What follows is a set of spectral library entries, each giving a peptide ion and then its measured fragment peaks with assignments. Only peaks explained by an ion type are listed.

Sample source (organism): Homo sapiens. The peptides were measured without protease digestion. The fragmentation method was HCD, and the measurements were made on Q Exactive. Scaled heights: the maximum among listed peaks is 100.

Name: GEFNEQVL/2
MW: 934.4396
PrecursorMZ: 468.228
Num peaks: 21
72.0815 54 immonium V
84.0450 12 immonium E-H2O
86.0970 100 immonium L/I
101.0714 6 immonium Q
102.0552 7 immonium E
120.0810 37 immonium F
132.1020 58 y1
159.0765 11 a2
187.0715 13 b2
216.0988 3 internal-NE-CO
231.1704 8 y2
240.0982 3 internal-EQ-H2O
244.0918 3 internal-NE
258.1078 3 internal-EQ
262.1179 5 internal-FN
334.1409 2 b3
372.1500 4 internal-NEQ
560.2021 3 b5-NH3
577.2269 6 b5
688.2516 3 b6-NH3
787.3268 3 b7-NH3
Match probability: 95%

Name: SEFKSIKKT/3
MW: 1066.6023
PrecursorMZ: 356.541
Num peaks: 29
74.0608 38 immonium T
84.0449 9 immonium E-H2O
84.0814 50 immonium K-NH3
86.0971 36 immonium L/I
102.0554 17 y1-H2O
120.0661 19 y1
120.0809 28 immonium F
189.0871 100 a2
217.0820 45 b2
248.1612 17 y2
257.1965 12 internal-KK
276.1708 17 internal-FK
350.5372 13 prec-H2O+++
352.7371 17 y6++
363.2024 4 internal-FKS
376.2541 15 y3
417.2682 13 y7-H2O++
417.7645 11 y7-NH3++
426.2714 81 y7++
457.3148 12 internal-KSIK
474.2355 4 b4-H2O
474.7806 11 b8++
481.7890 31 y8-H2O++
489.3419 5 y4
490.7938 13 y8++
558.3621 5 y5-H2O
576.3727 40 y5
579.2783 4 b5
704.4697 7 y6
Match probability: 99%

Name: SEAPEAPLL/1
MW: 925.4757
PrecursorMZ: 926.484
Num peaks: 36
70.0659 13 immonium P
86.0969 3 immonium L/I
141.1023 2 internal-AP-CO
169.0971 6 internal-AP
183.1492 10 internal-PL-CO
199.1079 2 internal-PE-CO
201.0869 5 internal-EA
211.1441 34 internal-PL
217.0822 5 b2
227.1026 23 internal-PE
245.1853 6 y2
280.1284 2 internal-EAP-H2O
282.1810 5 internal-APL
288.1183 10 b3
298.1397 79 internal-EAP
342.2386 100 y3
367.1617 4 b4-H2O
369.1768 14 internal-APEA
385.1713 10 b4
395.1932 2 internal-PEAP
413.2757 30 y4
486.2172 2 a5
496.2041 10 b5-H2O
508.2774 11 internal-PEAPL
514.2139 13 b5
557.2563 15 a6
567.2413 25 b6-H2O
585.2518 61 b6
621.3592 5 y6-H2O
639.3708 59 y6
682.3014 5 b7
710.4077 15 y7
767.3914 2 a8
777.3730 2 b8-H2O
795.3880 8 b8
908.4716 2 prec-H2O
Match probability: 99%

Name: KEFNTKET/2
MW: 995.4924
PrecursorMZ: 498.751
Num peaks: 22
74.0608 14 immonium T
84.0450 20 immonium E-H2O
84.0814 100 immonium K-NH3
87.0561 3 immonium N
101.1078 7 a1
102.0554 32 y1-H2O
120.0659 17 y1
230.1502 9 a2
231.0976 38 y2-H2O
240.1339 20 b2-H2O
258.1452 8 b2
377.2003 8 y3
430.2190 14 b7-H2O++
430.7147 16 b7-NH3++
439.2245 21 b7++
489.7535 18 prec-H2O++
490.2460 22 prec-NH3++
602.2911 12 b5-H2O
620.3030 14 b5
739.3655 14 y6
748.4080 14 b6
868.4114 11 y7
Match probability: 99%

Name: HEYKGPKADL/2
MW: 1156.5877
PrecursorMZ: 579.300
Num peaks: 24
84.0448 8 immonium E-H2O
84.0814 35 immonium K-NH3
86.0970 51 immonium L/I
102.0553 10 immonium E
110.0716 100 immonium H
132.1027 8 y1
187.0707 6 internal-AD
239.1143 19 a2
247.1281 6 y2
249.0989 13 b2-H2O
267.1086 70 b2
412.1606 7 b3-H2O
420.7229 24 b7++
430.1722 9 b3
447.2346 16 b8-H2O++
456.2401 23 b8++
513.7526 36 b9++
543.3124 5 y5
558.2646 6 b4
600.3349 17 y6
728.4244 7 y7
840.4301 5 b7
891.4948 38 y8
1020.5358 21 y9
Match probability: 99%